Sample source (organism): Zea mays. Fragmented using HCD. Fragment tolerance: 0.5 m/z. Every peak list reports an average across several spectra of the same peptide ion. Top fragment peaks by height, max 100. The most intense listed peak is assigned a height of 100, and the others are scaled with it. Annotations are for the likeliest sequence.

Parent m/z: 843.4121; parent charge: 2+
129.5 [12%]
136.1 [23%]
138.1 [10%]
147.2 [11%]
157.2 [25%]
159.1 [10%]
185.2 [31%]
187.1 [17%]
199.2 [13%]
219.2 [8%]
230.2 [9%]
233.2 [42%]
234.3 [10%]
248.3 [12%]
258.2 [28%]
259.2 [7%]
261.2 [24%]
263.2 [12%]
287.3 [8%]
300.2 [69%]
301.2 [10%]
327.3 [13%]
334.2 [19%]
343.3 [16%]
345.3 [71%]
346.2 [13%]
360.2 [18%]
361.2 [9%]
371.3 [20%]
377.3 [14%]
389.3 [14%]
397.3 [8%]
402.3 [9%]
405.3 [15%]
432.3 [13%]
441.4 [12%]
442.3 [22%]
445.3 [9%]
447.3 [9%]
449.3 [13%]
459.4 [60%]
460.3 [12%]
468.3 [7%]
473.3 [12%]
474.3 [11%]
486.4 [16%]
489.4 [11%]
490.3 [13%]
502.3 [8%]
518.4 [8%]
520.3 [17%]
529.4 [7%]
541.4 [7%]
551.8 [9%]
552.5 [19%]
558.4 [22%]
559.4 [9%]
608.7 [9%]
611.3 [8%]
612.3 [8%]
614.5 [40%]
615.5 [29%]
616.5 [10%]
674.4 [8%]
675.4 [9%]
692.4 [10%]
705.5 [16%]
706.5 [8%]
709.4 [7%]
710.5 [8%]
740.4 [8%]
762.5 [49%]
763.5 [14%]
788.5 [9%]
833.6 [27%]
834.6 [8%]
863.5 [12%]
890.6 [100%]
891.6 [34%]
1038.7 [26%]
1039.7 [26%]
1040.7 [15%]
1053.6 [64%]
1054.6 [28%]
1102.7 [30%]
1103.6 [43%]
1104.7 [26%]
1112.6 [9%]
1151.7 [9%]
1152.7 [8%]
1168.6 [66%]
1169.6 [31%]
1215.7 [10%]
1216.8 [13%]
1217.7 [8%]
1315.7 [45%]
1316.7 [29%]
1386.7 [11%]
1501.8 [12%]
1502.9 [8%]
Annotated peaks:
136.1 → imm(Y)
147.2 → y1+
157.2 → a2+
185.2 → b2+
230.2 → y2-H2O+
248.3 → y2+
300.2 → b3+
327.3 → y3-H2O+
343.3 → a4+
345.3 → y3+
371.3 → b4+
441.4 → y4-H2O+
442.3 → y4-NH3+
459.4 → y4+
460.3 → y4+ isotope
490.3 → a5+
518.4 → b5+
541.4 → y5-NH3+
558.4 → y5+
559.4 → y5+ isotope
705.5 → y6+
706.5 → y6+ isotope
762.5 → y7+
763.5 → y7+ isotope
833.6 → y8+
890.6 → y9+
891.6 → y9+ isotope
1053.6 → y10+
1054.6 → y10+ isotope
1168.6 → y11+
1169.6 → y11+ isotope
1315.7 → y12+
1316.7 → y12+ isotope
1386.7 → y13+
1501.8 → y14+
1502.9 → y14+ isotope
Top hit: IADAFDYGAGFVNPTK
Confidence: 99%
Chemical formula: C78H112N18O24; Calculated mass: 1684.8097 Da; Matched intensity: 53%; Stretches of unproven order: I1-A2